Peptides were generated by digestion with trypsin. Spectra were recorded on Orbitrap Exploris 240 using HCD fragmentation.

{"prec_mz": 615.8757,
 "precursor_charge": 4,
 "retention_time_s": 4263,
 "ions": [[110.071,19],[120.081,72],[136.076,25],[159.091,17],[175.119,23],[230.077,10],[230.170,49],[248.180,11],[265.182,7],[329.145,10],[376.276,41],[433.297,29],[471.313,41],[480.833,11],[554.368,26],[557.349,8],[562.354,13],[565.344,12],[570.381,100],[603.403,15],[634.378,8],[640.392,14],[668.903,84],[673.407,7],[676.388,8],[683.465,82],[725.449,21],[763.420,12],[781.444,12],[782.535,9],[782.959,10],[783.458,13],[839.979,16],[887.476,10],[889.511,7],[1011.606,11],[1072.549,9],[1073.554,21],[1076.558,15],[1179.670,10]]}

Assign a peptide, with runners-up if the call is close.
(tmt)-GALVIVNDLGGDFK(tmt)GIGK(tmt)
Conf.: secure

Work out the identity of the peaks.
570.381 = b4 | 668.903 = y9^2 | 683.465 = b5 | 120.081 = Imm-F | 230.170 = tag ion | 376.276 = y1 | 471.313 = b3 | 433.297 = y2 | 554.368 = y6^2 | 725.449 = y10^2 | 839.979 = y12^2 | 603.403 = y4 | 640.392 = y8^2 | 562.354 = int FK(tmt)G | 783.458 = y11^2 iso1 | 480.833 = y5^2 | 1011.606 = b8 | 782.959 = y11^2 | 329.145 = int VND | 230.077 = int ND | 782.535 = b6 | 889.511 = y13^2 | 265.182 = y3-NH3^2